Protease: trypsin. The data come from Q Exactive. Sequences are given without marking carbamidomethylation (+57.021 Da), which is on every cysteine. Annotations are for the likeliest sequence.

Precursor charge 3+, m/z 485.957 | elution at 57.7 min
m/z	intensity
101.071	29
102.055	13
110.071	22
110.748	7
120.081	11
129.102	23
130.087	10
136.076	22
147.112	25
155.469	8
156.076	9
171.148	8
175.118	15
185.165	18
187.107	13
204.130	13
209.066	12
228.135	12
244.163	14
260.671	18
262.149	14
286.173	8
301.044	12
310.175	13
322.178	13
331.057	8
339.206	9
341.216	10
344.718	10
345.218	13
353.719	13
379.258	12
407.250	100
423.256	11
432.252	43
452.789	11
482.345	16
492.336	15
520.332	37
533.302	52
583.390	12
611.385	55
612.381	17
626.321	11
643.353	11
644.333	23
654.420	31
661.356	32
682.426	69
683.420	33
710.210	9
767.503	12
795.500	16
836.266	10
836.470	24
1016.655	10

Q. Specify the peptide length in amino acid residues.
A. The peptide has 13 residues.

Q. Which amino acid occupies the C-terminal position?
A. Arginine [R].

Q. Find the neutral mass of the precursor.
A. With 1.00728 as the proton mass, (m/z − 1.00728) × 3 = 1454.849 Da.

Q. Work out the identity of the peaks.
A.
682.426: b6
611.385: b5
533.302: y5
432.252: y4
661.356: y6
101.071: Imm-Q
644.333: y6-NH3
795.500: b7
482.345: b4
175.118: y1
262.149: y2
102.055: Imm-E
322.178: y6-H2O++
583.390: a5
643.353: y6-H2O

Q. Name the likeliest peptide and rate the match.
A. RLVIEALQTGLSR
Reliability: 99%
Could also be: -

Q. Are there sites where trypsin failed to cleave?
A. Yes: after R1 (1 in all).